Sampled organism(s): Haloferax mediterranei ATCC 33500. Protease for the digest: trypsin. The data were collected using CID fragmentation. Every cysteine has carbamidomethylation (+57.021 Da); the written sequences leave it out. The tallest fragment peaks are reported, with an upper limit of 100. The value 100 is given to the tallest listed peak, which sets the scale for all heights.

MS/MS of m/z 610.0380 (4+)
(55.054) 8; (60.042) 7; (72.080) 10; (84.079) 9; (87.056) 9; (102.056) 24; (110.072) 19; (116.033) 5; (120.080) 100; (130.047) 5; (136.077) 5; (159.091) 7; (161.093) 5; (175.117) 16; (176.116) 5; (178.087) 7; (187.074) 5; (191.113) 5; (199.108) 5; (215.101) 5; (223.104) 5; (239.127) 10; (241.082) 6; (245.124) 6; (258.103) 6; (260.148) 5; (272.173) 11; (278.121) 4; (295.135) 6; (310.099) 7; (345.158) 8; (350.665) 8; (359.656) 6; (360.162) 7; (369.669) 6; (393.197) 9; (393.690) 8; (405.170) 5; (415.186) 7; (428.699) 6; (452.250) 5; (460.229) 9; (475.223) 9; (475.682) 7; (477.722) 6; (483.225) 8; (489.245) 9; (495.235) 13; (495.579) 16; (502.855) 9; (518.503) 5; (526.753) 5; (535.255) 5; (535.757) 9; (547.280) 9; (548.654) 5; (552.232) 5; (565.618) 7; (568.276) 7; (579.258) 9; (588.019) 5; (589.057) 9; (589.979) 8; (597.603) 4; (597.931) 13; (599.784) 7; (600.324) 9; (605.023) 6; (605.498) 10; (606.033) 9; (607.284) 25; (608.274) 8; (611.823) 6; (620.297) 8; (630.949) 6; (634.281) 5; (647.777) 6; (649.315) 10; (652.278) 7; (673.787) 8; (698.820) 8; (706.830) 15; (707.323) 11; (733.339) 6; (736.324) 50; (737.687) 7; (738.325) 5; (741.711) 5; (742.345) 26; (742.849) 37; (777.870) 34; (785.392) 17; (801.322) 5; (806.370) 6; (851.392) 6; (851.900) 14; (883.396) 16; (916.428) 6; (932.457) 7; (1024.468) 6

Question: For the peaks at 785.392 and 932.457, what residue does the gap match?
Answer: The separation is 147.065, consistent with phenylalanine (F) at residue mass 147.068.

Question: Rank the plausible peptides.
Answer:
1. RAYSEEFAADVEHFHTSVADR (almost certain)

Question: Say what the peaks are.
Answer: 120.080: Imm-F | 736.324: b6 | 742.849: y13++ 13C | 777.870: y14++ | 742.345: y13++ | 607.284: b5 | 102.056: Imm-E | 110.072: Imm-H | 785.392: y7 | 175.117: y1 | 883.396: b7 | 706.830: y12++ | 495.235: y13+++ | 72.080: Imm-V | 649.315: y11++ | 393.197: y7++ | 460.229: b4-H2O | 547.280: y5 | 620.297: b11++ | 599.784: y10++ | 932.457: y8 | 477.722: b8++ | 733.339: y13-H2O++ | 359.656: b6-H2O++ | 630.949: b16+++ | 851.392: y15++ | 295.135: b5-H2O++ | 136.077: Imm-Y | 215.101: internal DV | 526.753: y9-NH3++ | 535.255: y9++